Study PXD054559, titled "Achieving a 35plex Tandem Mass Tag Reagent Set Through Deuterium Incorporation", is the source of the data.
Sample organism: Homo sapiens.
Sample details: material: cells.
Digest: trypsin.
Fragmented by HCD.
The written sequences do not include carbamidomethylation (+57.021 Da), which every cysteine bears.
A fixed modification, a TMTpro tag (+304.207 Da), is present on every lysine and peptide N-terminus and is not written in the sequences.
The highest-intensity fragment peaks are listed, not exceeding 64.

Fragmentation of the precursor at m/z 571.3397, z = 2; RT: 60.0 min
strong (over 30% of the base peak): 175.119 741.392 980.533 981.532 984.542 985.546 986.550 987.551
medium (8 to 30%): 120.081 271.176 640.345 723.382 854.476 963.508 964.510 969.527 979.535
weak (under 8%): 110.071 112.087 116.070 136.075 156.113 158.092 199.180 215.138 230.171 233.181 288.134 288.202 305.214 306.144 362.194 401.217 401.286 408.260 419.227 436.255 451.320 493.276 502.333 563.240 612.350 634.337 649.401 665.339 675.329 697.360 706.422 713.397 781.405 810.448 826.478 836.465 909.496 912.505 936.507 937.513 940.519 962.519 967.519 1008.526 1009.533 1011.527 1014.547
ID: MGFTIIR
Conf.: 0.99
Runners-up: -
Modified residues: only the fixed ones | Explained intensity: 33% | Cleavages seen: 6 of 6 | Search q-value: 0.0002 | From protein: Rho GTPase-activating protein 10 (ARHGAP10, A1A4S6) | Precursor neutral mass: 1140.665 Da
Labelled peaks: 175.12 y1; 741.39 b4; 640.35 b3; 854.48 b5; 271.18 y2-NH3; 120.08 immonium F; 723.38 b4-H2O; 706.42 y6; 158.09 y1-NH3; 493.28 b2; 436.26 b1; 305.21 tag ion; 288.20 y2; 306.14 GFT internal; 112.09 immonium R-NH3; 713.40 a4; 836.47 b5-H2O; 419.23 GFTI internal; 401.29 y3; 826.48 a5; 612.35 a3; 288.13 GFT-H2O internal; 408.26 a1; 649.40 y5; 502.33 y4